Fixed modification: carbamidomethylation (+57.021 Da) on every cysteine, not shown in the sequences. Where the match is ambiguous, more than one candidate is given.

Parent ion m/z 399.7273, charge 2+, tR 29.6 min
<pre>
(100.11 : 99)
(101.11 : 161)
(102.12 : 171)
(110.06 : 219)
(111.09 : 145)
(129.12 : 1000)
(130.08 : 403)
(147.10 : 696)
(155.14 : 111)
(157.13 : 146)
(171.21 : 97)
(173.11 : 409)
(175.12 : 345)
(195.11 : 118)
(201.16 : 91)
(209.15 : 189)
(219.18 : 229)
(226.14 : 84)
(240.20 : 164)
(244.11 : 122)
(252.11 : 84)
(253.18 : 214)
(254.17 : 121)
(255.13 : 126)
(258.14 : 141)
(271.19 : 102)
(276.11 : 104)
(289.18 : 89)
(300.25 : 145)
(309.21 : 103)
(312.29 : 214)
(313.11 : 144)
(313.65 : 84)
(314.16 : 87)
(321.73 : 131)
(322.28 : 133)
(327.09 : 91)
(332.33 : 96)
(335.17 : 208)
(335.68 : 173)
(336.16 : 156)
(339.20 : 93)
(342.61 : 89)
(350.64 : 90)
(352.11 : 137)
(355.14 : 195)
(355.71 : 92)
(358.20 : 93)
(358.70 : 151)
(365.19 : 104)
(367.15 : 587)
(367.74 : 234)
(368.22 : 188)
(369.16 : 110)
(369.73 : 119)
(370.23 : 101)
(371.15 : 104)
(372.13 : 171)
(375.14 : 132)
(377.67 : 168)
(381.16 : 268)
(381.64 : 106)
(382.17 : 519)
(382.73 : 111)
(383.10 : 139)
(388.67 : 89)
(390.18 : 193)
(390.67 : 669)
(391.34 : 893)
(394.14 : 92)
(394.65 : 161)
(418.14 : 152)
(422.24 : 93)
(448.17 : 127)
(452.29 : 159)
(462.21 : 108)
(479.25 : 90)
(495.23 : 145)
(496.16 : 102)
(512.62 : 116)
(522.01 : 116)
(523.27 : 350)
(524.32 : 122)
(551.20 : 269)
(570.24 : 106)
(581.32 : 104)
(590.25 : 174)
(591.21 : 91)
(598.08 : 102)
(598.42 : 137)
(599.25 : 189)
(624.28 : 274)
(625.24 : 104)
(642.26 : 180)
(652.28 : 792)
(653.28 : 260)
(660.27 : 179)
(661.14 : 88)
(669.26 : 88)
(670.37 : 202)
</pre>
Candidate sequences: {"RPPTAEK": 0.95}
Formula: C34H59N11O11; Explained intensity: 24%; Bonds covered: 5 of 6; Protein: Echinoderm microtubule-associated protein-like 4 (Eml4, Q3UMY5); Protein positions: 174-180; Order not fixed by the main ion series: none
Fragment matches: a1 (129.12), y1 (147.10), a2 (226.14), y2 (276.11), parent-H2O 2+ (390.67), y4 (448.17), b4 (452.29), b5 (523.27), b5 13C (524.32), y6 (642.26), b6 (652.28), b6 13C (653.28)

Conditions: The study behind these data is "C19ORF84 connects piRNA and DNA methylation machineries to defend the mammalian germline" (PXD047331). The sample comes from Mus musculus. The digestion used trypsin. Fragmentation by HCD; spectra measured on Orbitrap Fusion Lumos. Fragments were measured at unit resolution, so match them within 0.5 m/z.